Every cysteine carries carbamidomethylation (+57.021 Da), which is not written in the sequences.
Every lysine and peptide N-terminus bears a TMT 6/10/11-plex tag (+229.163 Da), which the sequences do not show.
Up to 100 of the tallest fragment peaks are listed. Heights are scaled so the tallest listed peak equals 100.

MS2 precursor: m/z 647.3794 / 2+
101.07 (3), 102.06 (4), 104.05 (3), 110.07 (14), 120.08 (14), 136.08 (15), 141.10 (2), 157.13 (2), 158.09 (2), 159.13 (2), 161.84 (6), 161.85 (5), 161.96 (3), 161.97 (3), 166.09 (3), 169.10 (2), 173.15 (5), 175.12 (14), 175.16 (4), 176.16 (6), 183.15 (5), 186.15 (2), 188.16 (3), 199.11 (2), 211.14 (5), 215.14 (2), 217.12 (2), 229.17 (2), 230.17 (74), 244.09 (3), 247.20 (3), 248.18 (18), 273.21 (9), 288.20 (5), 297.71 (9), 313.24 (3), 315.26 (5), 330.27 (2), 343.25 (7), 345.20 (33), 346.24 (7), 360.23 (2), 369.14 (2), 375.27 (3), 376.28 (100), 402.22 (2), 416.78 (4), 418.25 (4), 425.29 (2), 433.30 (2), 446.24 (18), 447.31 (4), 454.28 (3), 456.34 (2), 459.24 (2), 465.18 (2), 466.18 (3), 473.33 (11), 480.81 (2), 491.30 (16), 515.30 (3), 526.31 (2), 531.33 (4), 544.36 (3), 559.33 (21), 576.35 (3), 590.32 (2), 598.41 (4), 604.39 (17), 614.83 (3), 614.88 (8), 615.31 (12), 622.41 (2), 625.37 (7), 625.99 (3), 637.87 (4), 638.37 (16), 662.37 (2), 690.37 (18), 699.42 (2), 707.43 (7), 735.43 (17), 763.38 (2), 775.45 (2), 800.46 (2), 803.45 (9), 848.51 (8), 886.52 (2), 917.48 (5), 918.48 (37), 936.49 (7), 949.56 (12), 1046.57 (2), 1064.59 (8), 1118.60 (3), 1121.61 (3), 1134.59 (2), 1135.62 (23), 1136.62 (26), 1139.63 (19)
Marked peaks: 376.28 -> y1 +K; 491.30 -> y2 +D; 604.39 -> y3 +L; 735.43 -> y4 +M; 848.51 -> y5 +L; 949.56 -> y6 +T; 345.20 -> b1 +D; 446.24 -> b2 +T; 559.33 -> b3 +L; 690.37 -> b4 +M; 803.45 -> b5 +L; 918.48 -> b6 +D; 418.25 -> a2; 531.33 -> a3; 662.37 -> a4; 775.45 -> a5; 638.37 -> parent-H2O++; 215.14 -> TL internal; 104.05 -> imm(M); 230.17 -> tag ion
Matches:
1. DTLMLDK (0.99)
Mods: only the fixed ones | Chemical formula: C51[13C]8H102N10[15N]2O17S | Precursor error: +2.1 ppm | Share of listed intensity explained: 50% | Bond coverage: 6 of 6 | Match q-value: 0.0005 | Source protein: DNA-directed RNA polymerase subunit beta (rpoB, A0ABX6NLD5) | Protein positions: 348-354 | Taxon: Oceanidesulfovibrio marinus | Residues the ladder does not order: none

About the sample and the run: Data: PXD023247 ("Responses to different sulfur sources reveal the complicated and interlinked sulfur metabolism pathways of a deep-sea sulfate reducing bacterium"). Sample source (organism): Oceanidesulfovibrio marinus. A sulfate-reducing bacterium isolated from deep-sea cold seep sediment was grown in sulfate-reducing medium with different added sulfur sources (sulfate, thiosulfate, sulfite, sulfide) or incubated in situ at a cold seep versus the laboratory, and its proteome was compared by TMT-labelled quantitative proteomics. The runs are high-pH reverse-phase fractions of a pooled TMT-labelled peptide mixture. Recorded for this sample: run type: fraction series; strain: CS1; material: cells. The proteins had been digested by trypsin. Acquisition: HCD on Q Exactive Plus.